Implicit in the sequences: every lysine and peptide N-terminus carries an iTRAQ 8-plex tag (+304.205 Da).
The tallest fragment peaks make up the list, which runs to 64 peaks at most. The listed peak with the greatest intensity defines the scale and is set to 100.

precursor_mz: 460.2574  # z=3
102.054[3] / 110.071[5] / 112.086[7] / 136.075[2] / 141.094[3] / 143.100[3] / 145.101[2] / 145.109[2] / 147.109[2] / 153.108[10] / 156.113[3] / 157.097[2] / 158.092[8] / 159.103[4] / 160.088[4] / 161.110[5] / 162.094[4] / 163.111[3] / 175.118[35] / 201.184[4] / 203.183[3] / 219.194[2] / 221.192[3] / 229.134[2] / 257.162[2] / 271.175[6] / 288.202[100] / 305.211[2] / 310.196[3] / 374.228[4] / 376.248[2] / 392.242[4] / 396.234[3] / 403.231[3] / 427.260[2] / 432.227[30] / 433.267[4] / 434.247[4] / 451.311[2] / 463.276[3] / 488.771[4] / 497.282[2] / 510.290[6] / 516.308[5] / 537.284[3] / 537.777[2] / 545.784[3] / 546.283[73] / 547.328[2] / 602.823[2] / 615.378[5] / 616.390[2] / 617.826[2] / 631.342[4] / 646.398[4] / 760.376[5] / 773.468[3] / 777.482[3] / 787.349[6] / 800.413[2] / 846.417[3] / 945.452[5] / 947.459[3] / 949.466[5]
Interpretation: SAREDIDLR
Probability correct: 0.99
Theoretical neutral mass: 1377.7519 Da; Matched intensity: 68%; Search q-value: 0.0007; From protein: Oxidoreductase (PHATRDRAFT_17487, B7FPF9); Neutral mass: 1377.750 Da
Annotation: 288.202 [y2]; 546.283 [b7²⁺]; 175.118 [y1]; 432.227 [b5²⁺]; 158.092 [y1-NH3]; 112.086 [immonium R-NH3]; 271.175 [y2-NH3]; 516.308 [y4]; 760.376 [y6]; 392.242 [b1]; 488.771 [b6²⁺]; 631.342 [y5]; 463.276 [b2]; 846.417 [b5-NH3]; 403.231 [y3]; 537.284 [b7-H2O²⁺]; 102.054 [immonium E]; 310.196 [b3²⁺]; 602.823 [b8²⁺]; 537.777 [b7-NH3²⁺]; 305.211 [intact tag]

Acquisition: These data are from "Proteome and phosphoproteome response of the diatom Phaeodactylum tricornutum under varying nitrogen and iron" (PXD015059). Organism(s): Phaeodactylum tricornutum. The diatom Phaeodactylum tricornutum was grown under varying iron levels over a diel cycle, or under short-term nitrogen changes with different nitrogen sources. The proteome and phosphoproteome were profiled with iTRAQ labelling to find phosphorylation changes tied to nutrient status. Sample conditions: material: cells. Digestion: trypsin. The mass spectrometer was LTQ Orbitrap Velos.